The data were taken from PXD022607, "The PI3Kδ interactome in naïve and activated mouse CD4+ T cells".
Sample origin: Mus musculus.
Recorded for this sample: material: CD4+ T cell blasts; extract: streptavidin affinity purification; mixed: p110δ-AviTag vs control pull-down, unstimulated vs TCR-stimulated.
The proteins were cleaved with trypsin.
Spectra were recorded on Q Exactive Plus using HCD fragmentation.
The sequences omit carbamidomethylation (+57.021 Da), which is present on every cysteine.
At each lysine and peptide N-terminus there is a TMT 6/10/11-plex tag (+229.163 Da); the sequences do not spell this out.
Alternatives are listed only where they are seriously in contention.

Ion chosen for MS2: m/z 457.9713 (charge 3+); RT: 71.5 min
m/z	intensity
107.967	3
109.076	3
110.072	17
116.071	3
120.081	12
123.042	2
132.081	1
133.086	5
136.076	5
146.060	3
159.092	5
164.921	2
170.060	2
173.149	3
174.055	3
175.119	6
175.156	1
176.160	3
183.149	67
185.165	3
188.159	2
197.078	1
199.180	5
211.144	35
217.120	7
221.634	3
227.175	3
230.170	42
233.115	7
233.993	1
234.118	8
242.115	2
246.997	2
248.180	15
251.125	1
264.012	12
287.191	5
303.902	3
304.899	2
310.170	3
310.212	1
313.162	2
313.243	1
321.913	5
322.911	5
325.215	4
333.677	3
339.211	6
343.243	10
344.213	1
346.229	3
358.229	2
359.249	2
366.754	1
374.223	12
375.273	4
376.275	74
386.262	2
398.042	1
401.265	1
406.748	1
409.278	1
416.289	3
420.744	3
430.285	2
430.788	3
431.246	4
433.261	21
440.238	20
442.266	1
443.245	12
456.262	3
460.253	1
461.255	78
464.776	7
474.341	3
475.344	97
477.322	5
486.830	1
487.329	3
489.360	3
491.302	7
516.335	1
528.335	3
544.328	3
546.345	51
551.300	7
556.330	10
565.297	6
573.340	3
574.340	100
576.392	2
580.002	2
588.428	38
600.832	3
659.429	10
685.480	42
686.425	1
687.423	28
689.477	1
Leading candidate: GSSLIPLVK, probability 0.99
PTMs: only the fixed ones | Molecular formula: C58[13C]8H116N12[15N]2O16 | Precursor error: +1.3 ppm | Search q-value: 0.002 | Protein: Enhancer of polycomb homolog 1 (Epc1, Q8C9X6)
Explained peaks:
mz,ion
183.149,internal IP-CO
199.180,internal LI-CO
211.144,internal IP
227.175,internal LI
230.170,whole tag
287.191,b1+
310.212,internal PLV
343.243,y4++
346.229,a2+
359.249,y1-NH3+
374.223,b2+
376.275,y1+
433.261,a3+
443.245,b3-H2O+
461.255,b3+
475.344,y2+
546.345,a4+
556.330,b4-H2O+
574.340,b4+
588.428,y3+
659.429,a5+
685.480,y4+
687.423,b5+